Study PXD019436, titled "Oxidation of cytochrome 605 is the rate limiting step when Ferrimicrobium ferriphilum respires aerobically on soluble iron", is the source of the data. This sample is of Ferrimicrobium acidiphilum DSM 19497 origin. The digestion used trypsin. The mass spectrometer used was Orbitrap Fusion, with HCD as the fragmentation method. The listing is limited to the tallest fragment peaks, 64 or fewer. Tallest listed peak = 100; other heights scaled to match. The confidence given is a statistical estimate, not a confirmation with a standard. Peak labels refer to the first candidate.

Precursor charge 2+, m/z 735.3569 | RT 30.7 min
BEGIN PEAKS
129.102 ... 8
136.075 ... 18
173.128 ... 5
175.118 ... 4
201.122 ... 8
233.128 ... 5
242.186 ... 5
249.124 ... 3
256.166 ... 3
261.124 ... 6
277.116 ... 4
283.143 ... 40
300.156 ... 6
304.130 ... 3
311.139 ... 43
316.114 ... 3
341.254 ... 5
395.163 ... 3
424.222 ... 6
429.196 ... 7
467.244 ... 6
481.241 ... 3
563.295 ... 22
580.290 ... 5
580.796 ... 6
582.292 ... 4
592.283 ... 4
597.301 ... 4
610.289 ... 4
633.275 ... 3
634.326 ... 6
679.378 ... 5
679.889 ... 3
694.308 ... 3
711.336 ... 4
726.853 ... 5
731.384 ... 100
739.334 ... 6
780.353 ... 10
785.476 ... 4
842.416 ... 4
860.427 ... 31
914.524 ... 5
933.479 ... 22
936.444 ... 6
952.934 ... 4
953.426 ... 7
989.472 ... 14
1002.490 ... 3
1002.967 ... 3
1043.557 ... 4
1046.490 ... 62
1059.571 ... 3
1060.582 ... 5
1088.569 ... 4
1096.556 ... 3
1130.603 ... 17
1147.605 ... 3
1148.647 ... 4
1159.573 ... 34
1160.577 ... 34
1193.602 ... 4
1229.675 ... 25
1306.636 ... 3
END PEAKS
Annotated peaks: 136.075 is imm Y | 175.118 is y1 | 233.128 is internal PY-28 | 261.124 is internal PY | 283.143 is a2 | 300.156 is internal LGE | 311.139 is b2 | 316.114 is internal GEE | 424.222 is b3 | 429.196 is internal LGEE | 481.241 is b4 | 563.295 is y4 | 580.290 is y10^2 | 580.796 is y10^2 13C | 582.292 is a5 | 592.283 is b5-18 | 610.289 is b5 | 634.326 is y5 | 711.336 is a6 | 726.853 is precursor-17^2 | 731.384 is y6 | 739.334 is b6 | 842.416 is y7-18 | 860.427 is y7 | 989.472 is y8 | 1046.490 is y9 | 1159.573 is y10 | 1160.577 is y10 13C | 1306.636 is y11
Call: YFLGEEPAPYQR
Match confidence: firm
Formula: C69H96N16O20; Monoisotopic mass: 1468.6987 Da; Precursor error: +0.4 ppm; Bonds covered: 9 of 11; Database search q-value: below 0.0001; Protein: Alanine--tRNA ligase (alaS, A0A0D8FXD1); Location: 47-58; Neutral mass: 1468.699 Da
Apparently also in the isolation window: IKVSEEVEIVGLR [z=2] - 242.186 is b2 | 341.254 is b3 | 914.524 is y8 | 1130.603 is y10 | 1229.675 is y11